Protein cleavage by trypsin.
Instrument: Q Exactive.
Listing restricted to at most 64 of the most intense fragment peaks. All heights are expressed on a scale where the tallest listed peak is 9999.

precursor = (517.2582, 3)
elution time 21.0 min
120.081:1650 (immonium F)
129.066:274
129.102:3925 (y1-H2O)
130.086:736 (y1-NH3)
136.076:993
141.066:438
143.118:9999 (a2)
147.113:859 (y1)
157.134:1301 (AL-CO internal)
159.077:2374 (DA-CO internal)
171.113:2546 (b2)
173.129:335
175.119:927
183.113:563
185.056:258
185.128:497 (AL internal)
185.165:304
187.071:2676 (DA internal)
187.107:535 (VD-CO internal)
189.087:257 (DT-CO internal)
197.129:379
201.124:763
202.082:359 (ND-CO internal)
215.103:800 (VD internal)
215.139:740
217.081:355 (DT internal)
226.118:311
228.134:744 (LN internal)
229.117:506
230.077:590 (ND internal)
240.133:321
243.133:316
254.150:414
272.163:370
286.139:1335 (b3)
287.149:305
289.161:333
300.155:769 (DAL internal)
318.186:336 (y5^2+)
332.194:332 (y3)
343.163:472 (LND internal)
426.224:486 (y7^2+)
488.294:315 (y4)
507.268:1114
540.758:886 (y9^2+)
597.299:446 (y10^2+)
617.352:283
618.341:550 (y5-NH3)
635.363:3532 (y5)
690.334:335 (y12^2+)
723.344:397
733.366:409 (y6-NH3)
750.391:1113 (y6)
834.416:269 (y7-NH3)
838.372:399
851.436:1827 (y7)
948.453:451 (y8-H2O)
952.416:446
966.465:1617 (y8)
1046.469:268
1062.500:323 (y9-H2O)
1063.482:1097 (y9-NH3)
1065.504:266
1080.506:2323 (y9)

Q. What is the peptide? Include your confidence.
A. {"AVDALNDTDFRGQK": "high, 99%"}